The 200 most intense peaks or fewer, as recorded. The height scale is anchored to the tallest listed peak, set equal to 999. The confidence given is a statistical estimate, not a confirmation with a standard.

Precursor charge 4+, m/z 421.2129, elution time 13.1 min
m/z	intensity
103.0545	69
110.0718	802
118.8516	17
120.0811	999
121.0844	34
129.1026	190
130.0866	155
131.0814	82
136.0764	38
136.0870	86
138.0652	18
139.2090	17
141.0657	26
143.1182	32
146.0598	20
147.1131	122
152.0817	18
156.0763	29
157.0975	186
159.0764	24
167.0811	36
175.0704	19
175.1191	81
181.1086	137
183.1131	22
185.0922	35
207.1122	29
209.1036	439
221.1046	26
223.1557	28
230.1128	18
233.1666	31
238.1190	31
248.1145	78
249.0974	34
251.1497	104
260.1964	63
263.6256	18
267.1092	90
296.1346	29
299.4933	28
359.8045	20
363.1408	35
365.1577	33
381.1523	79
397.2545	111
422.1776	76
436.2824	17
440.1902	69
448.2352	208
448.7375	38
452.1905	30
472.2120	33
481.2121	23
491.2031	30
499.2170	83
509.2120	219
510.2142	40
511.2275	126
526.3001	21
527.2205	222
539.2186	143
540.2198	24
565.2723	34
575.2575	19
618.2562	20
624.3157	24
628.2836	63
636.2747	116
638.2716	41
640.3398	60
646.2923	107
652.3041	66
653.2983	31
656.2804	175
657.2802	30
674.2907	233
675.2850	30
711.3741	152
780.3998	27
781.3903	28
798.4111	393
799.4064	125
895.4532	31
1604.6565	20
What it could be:
1) HASSGSFLPSANEHLK [99%]
Mods: none
Chemical formula: C73H112N22O24
Precursor error: +0.3 ppm
Matched intensity: 79%
Cleavages seen: 13 of 15
From protein: Glutaredoxin-3 (GLRX3, O76003)
Location: 115-130
Protein's organism: Homo sapiens
Order not shown by the fragments: H1-A2, S4-G5
Assigned peaks: Imm-F (120.0811); Imm-H (110.0718); b2 (209.1036); y7 (798.4111); b7 (674.2907); b6 (527.2205); b6-H2O (509.2120); y8^2+ (448.2352); y1-H2O (129.1026); internal PS-CO (157.0975); b7-H2O (656.2804); y1-NH3 (130.0866); y6 (711.3741); a2 (181.1086); y1 (147.1131); internal PSANEH (636.2747); y3 (397.2545); a7 (646.2923); internal HL (251.1497); internal EH (267.1092); internal PSANE (499.2170); internal AS-CO (131.0814); internal NEH (381.1523); b5 (440.1902); y2 (260.1964); y5 (640.3398); b6-H2O 13C (510.2142); y8^2+ 13C (448.7375); internal PS-H2O (167.0811); internal NEH-H2O (363.1408); internal PS (185.0922); internal EH-H2O (249.0974); Imm-F 13C (121.0844); b4-H2O (365.1577); y8 (895.4532); b7-H2O 13C (657.2802); internal ANEH (452.1905); b3 (296.1346); internal HL-CO (223.1557); y7-NH3 (781.3903); y7-H2O (780.3998); internal AS-H2O (141.0657); internal AS (159.0764); y4 (526.3001); internal SS (175.0704)

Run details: In terms of species, the sample is from Homo sapiens. The sample: strain: HUVEC (primary human umbilical vein endothelial cells); material: endothelial cells; treatment: interleukin 1-beta; extract: cytoplasmic fraction; method: Q Exactive, data-dependent acquisition, label-free. The sample was digested using trypsin. The fragmentation method was HCD.